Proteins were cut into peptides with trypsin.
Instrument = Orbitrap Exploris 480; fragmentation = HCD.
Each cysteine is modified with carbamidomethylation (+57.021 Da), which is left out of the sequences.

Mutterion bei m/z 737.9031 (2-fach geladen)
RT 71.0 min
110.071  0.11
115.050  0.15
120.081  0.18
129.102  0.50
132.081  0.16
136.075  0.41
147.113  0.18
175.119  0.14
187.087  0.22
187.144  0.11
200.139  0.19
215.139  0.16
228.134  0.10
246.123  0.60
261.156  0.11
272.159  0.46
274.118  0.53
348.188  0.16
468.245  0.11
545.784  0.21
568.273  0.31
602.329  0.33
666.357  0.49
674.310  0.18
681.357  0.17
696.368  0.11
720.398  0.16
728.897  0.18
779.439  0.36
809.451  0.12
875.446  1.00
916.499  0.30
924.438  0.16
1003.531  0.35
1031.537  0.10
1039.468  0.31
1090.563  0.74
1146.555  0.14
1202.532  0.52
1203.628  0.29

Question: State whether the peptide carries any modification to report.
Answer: None to report.

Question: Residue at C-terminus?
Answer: Arginine (R).

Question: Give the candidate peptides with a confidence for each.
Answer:
* TGIISSHLGSFLSR, probability 0.99

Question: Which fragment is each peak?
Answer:
- 110.071: imm. H
- 120.081: imm. F
- 175.119: y1
- 272.159: b3
- 545.784: y10 2+
- 602.329: y11 2+
- 666.357: y6
- 696.368: b7
- 728.897: p-H2O 2+
- 779.439: y7
- 809.451: b8
- 916.499: y8
- 1003.531: y9
- 1090.563: y10

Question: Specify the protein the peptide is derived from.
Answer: HEPN domain-containing protein (DWX27_17660, A0A415N7E5, Bacteroides intestinalis), residues 78 to 91.